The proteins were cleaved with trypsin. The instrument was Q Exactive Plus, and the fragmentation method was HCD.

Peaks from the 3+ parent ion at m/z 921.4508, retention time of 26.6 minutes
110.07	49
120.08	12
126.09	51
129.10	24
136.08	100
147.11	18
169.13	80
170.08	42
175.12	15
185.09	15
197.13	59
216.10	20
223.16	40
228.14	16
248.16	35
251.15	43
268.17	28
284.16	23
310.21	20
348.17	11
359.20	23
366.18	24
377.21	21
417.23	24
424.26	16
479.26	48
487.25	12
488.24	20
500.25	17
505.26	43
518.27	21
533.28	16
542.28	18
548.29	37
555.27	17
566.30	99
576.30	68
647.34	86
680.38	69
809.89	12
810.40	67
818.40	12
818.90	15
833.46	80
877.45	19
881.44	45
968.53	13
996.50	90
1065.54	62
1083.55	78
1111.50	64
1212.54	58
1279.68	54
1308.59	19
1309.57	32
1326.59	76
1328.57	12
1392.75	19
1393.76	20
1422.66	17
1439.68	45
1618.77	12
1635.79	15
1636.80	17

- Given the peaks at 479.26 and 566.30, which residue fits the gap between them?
  The gap comes to 87.04. The residue that fits is serine (S), residue mass 87.03.

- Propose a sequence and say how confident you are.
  {"HIDISPK(mal)YSPVLNTDDAYAAQETK": "99%"}

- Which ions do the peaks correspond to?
  Imm-H (110.07) | y1-H2O (129.10) | Imm-Y (136.08) | y1 (147.11) | internal PV-CO (169.13) | internal SP (185.09) | internal PV (197.13) | internal NT (216.10) | a2 (223.16) | internal LN (228.14) | y2 (248.16) | b2 (251.15) | internal SPV (284.16) | internal PVL (310.21) | b3-H2O (348.17) | y3-H2O (359.20) | b3 (366.18) | y3 (377.21) | internal PVLN (424.26) | b4 (479.26) | y4-H2O (487.25) | y4-NH3 (488.24) | y4 (505.26) | b5-H2O (548.29) | b9-H2O++ (555.27) | b5 (566.30) | y5 (576.30) | y6 (647.34) | y15-NH3++ (809.89) | y7 (810.40) | y15++ (818.40) | y15++ isotope (818.90) | b7 (877.45) | y8 (881.44) | y10 (1111.50) | y11 (1212.54) | y12-NH3 (1309.57) | y12 (1326.59) | y13-NH3 (1422.66) | y13 (1439.68) | y15-NH3 (1618.77) | y15 (1635.79) | y15 isotope (1636.80)

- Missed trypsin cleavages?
  Missed cleavages: none.

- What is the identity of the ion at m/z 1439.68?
  At m/z 1439.68: y13, corresponding to the last 13 residues (LNTDDAYAAQETK), charge 1+.

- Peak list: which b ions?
  b2, b3, b4, b5 and b7.